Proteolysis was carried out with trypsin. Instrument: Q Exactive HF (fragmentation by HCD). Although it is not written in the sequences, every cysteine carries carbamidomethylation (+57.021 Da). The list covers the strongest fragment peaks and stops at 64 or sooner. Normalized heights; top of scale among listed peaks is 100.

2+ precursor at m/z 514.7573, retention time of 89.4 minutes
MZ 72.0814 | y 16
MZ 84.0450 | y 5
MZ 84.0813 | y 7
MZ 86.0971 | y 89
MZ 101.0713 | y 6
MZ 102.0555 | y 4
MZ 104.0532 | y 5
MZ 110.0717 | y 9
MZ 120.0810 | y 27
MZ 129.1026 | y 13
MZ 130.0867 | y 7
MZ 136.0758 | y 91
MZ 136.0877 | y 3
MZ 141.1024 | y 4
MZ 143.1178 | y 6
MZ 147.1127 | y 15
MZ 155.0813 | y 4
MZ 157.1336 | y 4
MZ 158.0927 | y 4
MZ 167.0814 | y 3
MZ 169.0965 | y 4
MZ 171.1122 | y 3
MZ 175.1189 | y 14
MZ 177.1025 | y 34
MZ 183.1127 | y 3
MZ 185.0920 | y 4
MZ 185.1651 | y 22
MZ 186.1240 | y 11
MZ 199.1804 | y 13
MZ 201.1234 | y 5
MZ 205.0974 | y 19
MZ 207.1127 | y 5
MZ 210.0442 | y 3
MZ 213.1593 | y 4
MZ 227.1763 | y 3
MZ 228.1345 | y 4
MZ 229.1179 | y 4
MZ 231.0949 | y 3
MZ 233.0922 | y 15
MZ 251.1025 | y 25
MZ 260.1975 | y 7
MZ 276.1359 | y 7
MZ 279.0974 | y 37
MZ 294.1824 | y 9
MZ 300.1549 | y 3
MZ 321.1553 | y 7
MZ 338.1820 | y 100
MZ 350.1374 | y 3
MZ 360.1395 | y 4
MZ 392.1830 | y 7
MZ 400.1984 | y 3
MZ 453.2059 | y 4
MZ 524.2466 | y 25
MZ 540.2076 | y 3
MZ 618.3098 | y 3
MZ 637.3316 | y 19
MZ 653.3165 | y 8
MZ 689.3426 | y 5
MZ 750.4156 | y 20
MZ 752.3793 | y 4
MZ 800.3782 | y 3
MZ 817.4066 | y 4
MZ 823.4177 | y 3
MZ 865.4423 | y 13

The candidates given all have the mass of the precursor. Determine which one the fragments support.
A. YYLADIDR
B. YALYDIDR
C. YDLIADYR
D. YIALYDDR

Select C (YDLIADYR). Matched ions (b and y): 2 for A, 2 for B, 9 for C and 2 for D.

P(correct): 0.99
Annotation:
- imm. L/I, 86.0971
- imm. Y, 136.0758
- y1-NH3, 158.0927
- y1, 175.1189
- LI-CO internal, 199.1804
- DL-CO internal, 201.1234
- LI internal, 227.1763
- DL internal, 229.1179
- a2, 251.1025
- b2, 279.0974
- IAD internal, 300.1549
- y2-NH3, 321.1553
- y2, 338.1820
- ADY internal, 350.1374
- b3, 392.1830
- y3, 453.2059
- y4, 524.2466
- y5, 637.3316
- y6, 750.4156
- y7, 865.4423